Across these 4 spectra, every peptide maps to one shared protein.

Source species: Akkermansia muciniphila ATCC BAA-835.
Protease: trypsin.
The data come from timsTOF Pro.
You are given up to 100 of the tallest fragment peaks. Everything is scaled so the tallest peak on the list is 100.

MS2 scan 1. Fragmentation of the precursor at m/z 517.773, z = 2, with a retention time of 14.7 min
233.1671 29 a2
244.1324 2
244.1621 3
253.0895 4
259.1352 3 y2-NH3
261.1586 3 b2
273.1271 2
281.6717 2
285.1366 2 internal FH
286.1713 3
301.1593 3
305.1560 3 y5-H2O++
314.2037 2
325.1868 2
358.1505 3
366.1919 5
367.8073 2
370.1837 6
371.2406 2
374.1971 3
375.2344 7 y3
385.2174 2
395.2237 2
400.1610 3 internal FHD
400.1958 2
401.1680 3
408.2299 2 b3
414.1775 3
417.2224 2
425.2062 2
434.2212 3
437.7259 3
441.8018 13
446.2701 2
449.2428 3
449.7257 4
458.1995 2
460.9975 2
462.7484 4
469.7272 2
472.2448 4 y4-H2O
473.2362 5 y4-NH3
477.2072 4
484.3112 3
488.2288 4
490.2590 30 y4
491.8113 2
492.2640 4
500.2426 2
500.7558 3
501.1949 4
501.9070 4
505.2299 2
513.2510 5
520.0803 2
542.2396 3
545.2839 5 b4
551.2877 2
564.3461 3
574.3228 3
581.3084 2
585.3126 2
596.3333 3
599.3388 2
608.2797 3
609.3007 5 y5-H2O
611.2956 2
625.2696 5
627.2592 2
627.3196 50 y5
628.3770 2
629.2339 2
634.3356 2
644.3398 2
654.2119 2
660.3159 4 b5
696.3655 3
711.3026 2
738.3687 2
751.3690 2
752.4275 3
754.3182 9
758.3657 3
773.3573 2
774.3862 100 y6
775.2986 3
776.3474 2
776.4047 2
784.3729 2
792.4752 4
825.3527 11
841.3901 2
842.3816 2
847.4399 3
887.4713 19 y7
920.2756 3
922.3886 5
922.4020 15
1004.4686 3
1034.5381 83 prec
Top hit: FLFHDVTR - 99%

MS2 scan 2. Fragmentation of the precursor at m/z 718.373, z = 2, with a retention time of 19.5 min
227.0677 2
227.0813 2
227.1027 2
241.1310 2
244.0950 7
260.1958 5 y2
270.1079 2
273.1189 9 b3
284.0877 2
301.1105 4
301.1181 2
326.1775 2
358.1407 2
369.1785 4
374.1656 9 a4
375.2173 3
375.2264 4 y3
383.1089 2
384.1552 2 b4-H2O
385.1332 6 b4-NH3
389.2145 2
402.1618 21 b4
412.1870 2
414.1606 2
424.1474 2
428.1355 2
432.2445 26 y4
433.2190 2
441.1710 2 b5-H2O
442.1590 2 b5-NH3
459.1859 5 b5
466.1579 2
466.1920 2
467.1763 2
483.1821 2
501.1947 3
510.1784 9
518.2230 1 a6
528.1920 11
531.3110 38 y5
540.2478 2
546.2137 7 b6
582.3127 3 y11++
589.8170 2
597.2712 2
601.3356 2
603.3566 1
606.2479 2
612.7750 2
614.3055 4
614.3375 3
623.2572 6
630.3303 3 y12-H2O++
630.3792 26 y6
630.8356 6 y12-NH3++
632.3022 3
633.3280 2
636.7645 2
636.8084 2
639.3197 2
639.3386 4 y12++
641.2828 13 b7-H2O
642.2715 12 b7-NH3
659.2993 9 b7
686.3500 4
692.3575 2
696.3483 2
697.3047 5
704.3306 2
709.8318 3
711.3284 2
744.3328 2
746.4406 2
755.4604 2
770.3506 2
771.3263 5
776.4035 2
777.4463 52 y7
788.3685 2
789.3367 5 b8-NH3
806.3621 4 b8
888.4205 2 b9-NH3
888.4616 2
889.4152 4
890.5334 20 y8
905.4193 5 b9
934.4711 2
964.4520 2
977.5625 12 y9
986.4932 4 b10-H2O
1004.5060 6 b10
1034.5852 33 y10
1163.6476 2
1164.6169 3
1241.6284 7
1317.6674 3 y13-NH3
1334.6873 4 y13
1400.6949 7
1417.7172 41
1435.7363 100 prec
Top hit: TGNEGSIFVVGDIK - 99%

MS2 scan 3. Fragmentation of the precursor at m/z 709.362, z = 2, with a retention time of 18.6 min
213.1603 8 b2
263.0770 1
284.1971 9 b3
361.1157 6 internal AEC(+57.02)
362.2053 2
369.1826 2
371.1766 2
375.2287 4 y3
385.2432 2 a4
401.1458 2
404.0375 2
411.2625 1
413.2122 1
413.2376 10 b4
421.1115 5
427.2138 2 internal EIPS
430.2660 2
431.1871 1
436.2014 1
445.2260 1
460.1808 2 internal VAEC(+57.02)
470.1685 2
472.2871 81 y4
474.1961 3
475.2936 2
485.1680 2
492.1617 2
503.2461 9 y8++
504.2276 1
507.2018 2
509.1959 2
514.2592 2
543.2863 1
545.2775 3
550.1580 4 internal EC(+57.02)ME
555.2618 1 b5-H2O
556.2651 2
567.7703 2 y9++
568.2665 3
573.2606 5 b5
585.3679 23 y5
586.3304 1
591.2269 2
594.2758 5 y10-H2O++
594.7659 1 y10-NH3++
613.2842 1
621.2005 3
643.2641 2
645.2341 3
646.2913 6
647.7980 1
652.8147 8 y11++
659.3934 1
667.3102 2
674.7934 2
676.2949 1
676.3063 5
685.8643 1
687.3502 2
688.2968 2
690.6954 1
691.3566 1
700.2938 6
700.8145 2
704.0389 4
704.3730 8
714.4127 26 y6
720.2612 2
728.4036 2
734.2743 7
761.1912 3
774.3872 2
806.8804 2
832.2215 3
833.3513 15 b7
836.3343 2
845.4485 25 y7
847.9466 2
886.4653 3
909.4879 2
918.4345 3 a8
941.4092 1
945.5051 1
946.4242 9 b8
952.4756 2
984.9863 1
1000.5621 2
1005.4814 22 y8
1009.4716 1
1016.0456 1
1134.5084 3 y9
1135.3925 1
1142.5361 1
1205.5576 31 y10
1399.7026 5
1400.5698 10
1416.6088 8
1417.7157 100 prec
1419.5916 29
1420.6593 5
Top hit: IVAEC(+57.02)MEIPSIR - 99%

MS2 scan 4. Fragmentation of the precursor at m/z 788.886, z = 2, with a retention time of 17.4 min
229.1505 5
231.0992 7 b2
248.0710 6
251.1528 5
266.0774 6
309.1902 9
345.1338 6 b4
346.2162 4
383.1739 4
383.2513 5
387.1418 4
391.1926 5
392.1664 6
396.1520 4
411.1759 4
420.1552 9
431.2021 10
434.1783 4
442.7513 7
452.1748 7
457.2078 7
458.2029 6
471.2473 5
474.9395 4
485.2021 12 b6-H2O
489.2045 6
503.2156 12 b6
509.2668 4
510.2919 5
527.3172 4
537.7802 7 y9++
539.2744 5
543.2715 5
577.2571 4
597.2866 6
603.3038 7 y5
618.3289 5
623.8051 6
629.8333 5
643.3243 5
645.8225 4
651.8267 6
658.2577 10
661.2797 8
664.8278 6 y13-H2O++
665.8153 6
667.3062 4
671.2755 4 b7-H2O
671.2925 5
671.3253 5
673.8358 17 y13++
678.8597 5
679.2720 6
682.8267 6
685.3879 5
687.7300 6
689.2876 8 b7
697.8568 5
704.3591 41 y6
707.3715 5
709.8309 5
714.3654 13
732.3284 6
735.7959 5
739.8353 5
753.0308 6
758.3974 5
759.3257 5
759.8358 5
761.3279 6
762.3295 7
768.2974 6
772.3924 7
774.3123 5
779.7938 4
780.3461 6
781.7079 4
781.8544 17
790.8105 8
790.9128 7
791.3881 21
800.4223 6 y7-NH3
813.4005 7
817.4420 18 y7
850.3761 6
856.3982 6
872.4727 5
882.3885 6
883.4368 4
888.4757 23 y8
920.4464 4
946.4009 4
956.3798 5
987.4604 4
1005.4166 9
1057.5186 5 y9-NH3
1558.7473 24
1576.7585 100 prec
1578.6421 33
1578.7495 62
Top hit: TEGGSAWAITVEEAR - 99%

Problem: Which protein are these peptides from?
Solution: DNA 3'-5' helicase (Amuc_1561, B2ULJ5).

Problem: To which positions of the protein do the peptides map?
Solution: TEGGSAWAITVEEAR (293-307), FLFHDVTR (361-368), TGNEGSIFVVGDIK (422-435), IVAECMEIPSIR (945-956).

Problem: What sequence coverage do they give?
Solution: 49 of 1054 amino acid residues (5%).